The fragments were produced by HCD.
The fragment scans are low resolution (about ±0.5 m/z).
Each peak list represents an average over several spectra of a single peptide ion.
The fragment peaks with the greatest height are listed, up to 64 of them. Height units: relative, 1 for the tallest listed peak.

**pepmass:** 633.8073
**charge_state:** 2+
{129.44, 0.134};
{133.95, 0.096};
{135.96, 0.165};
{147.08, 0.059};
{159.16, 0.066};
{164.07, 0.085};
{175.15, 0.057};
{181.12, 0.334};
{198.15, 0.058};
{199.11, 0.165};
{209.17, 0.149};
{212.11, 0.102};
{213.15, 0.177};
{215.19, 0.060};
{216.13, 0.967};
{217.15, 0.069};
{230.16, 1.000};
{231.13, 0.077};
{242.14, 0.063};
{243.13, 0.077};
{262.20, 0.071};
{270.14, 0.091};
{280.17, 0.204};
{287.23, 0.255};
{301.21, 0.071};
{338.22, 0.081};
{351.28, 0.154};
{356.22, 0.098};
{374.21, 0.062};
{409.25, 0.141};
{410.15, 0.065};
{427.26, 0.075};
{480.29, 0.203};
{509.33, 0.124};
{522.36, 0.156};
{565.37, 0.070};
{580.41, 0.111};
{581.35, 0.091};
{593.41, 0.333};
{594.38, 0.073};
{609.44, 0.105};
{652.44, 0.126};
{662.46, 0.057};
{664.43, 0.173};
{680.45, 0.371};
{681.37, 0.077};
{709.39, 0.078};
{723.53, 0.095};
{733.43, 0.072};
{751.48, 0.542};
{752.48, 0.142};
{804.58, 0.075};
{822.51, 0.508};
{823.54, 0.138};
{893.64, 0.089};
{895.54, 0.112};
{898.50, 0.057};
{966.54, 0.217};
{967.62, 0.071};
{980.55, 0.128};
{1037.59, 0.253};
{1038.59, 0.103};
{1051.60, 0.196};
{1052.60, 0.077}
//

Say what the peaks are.
230.16 y2 +PN, 301.21 y3 +A, 509.33 y5 +HA, 580.41 y6 +A, 709.39 y7 +E, 822.51 y8 +L, 893.64 y9 +A, 980.55 y10 +S, 1051.60 y11 +A, 216.13 b2 +SQ, 287.23 b3 +A, 374.21 b4 +S, 895.54 b9, 966.54 b10 +A, 1037.59 b11 +A, 212.11 y2-18, 213.15 y2-17, 804.58 y8-18, 198.15 b2-18, 199.11 b2-17, 270.14 b3-17, 356.22 b4-18, 427.26 b5-18, 823.54 y8 13C, 967.62 b10 13C, 1038.59 b11 13C, 1052.60 y11 13C

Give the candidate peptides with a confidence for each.
#1 SQASALEAHAAPN (confidence 0.99)

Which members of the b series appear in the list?
b2, b3, b4, b9, b10 and b11.

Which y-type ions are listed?
y2, y3, y5, y6, y7, y8, y9, y10 and y11.